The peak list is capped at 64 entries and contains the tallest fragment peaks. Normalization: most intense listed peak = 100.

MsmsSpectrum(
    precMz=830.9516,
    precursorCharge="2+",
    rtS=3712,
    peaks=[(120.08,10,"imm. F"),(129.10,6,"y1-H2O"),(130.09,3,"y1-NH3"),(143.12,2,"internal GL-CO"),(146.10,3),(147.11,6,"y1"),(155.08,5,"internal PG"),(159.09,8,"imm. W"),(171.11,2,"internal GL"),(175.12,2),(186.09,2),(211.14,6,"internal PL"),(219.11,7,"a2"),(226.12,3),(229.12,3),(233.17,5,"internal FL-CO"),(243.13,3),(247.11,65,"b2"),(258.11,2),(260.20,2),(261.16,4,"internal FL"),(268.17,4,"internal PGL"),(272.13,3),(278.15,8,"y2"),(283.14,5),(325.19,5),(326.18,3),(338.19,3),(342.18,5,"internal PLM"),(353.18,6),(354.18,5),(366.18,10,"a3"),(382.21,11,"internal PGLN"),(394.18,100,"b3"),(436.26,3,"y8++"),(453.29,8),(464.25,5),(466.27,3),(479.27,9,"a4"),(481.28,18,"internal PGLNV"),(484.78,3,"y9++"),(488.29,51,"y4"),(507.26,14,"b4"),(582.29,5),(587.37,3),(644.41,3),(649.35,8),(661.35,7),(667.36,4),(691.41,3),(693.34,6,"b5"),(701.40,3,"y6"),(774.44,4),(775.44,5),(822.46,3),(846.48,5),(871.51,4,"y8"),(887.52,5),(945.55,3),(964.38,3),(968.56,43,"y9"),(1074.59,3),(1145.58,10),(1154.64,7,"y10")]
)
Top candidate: [Delta:H(2)C(2)]-YGFLWPGLNVPLMK (confidence 90%)
Monoisotopic mass: 1659.8847 Da; Error: +2.4 ppm; Protein match: Small ribosomal subunit protein uS5m (MRPS5, P82675); Residues whose order the peaks leave open: Y1-G2, G7-L8, N9-V10, P11-L12

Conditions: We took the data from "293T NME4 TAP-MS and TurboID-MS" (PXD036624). In terms of species, the sample is from Homo sapiens. Recorded for this sample: strain: HEK293T; material: cells; treatment: bait: NME4. Protein digestion was performed with trypsin. Which instrument and fragmentation? Q Exactive HF and HCD.